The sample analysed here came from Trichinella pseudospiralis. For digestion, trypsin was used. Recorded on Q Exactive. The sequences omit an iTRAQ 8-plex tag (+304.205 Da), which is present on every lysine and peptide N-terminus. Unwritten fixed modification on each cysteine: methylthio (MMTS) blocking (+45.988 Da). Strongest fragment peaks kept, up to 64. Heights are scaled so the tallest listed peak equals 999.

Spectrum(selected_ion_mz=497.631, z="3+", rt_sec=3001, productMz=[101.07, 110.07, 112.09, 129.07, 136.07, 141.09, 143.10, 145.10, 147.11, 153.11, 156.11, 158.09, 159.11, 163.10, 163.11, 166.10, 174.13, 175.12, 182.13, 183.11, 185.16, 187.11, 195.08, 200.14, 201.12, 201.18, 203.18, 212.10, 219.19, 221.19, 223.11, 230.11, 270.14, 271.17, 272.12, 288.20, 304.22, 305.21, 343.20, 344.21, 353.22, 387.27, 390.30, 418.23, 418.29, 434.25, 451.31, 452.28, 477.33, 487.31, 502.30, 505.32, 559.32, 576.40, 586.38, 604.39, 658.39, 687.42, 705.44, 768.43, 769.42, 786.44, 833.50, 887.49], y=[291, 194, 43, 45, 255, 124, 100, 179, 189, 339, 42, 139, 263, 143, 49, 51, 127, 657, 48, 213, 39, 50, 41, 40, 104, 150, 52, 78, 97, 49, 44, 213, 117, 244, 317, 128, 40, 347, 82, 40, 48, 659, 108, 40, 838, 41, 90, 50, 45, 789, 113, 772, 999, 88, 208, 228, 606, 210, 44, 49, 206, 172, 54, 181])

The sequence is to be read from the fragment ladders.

The precursor sits at m/z 497.631 with charge 3+, so the neutral mass is 1489.871 Da.

y series (read from the C-terminus; start 19.018, water plus a proton):
y1 175.12: +156.10 = R
y2 288.20: +113.08 = L/I
y3 387.27: +99.07 = V
y4 502.30: +115.03 = D
y5 559.32: +57.02 = G
y6 658.39: +99.07 = V
y7 786.44: +128.05 = Q
y8 887.49: +101.05 = T
The gap from the last y ion to the whole peptide (MH+) is 603.39, which corresponds to a gap that fits L/I + W, after taking off the terminal +304.21 (order open)

Starting from a proton (1.007), the b series reads from the N-terminus:
b1 418.29: +417.28 = L/I with the terminal +304.21
b2 505.32: +87.03 = S
b3 604.39: +99.07 = V
b4 705.44: +101.05 = T
b5 833.50: +128.06 = Q

matched_peptide = ISVTQVGDVLR; calculated_mass = 1489.877 Da. The mass differences alone cannot distinguish L from I.

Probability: 0.99
Matched peaks: {"y(1) +R": 175.12, "y(2) +L": 288.20, "y(3) +V": 387.27, "y(4) +D": 502.30, "y(5) +G": 559.32, "y(6) +V": 658.39, "y(7) +Q": 786.44, "y(8) +T": 887.49, "b(1) +I": 418.29, "b(2) +S": 505.32, "b(3) +V": 604.39, "b(4) +T": 705.44, "b(5) +Q": 833.50, "y(1)-NH3": 158.09, "y(2)-NH3": 271.17, "y(7)-H2O": 768.43, "y(7)-NH3": 769.42, "b(2)-H2O": 487.31, "b(3)-H2O": 586.38, "b(4)-H2O": 687.42, "a(1)": 390.30, "a(2)": 477.33, "a(3)": 576.40, "SV-CO internal": 159.11, "VT-H2O internal": 183.11, "SV internal": 187.11, "VT internal": 201.12, "TQ-H2O internal": 212.10, "TQ internal": 230.11, "VGD internal": 272.12, "Imm-Q": 101.07, "Imm-R-NH3": 112.09}